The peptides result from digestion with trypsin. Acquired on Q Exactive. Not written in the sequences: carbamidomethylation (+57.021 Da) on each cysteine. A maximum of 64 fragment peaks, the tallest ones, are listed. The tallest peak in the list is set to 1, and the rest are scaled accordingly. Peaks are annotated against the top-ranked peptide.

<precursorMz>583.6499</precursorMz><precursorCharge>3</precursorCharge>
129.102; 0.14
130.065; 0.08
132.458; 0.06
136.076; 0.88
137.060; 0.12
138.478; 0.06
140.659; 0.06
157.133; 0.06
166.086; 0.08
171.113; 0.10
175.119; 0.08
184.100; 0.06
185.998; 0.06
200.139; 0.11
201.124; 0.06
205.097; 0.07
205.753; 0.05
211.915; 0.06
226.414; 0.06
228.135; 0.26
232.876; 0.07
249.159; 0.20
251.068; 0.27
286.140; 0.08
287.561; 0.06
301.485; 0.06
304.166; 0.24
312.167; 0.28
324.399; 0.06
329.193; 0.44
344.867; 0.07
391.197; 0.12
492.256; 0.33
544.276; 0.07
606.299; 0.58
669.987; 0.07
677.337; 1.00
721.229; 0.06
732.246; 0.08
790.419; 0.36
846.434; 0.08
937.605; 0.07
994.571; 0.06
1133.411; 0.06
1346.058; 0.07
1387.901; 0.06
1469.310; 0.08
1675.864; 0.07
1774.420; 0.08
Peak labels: 175.12 y1 | 329.19 y3 | 492.26 y4 | 606.30 y5 | 677.34 y6 | 790.42 y7 | 391.20 b3 | 846.43 b8 | 312.17 y3-NH3 | 544.28 b5-NH3 | 249.16 a2 | 171.11 int(IG) | 200.14 int(LN-CO) | 228.14 int(LN) | 286.14 int(GLD) | 136.08 Imm-Y
ID: YLNIGLDGIIANYPGR
Posterior probability: 99%
Modifications: none; Chemical formula: C80H125N21O23; Precursor error: +1.2 ppm; Bonds covered: 8 of 15; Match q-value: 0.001; Measured neutral mass: 1747.928 Da; Order not shown by the fragments: Y1-N3, I4-G8, P14-G15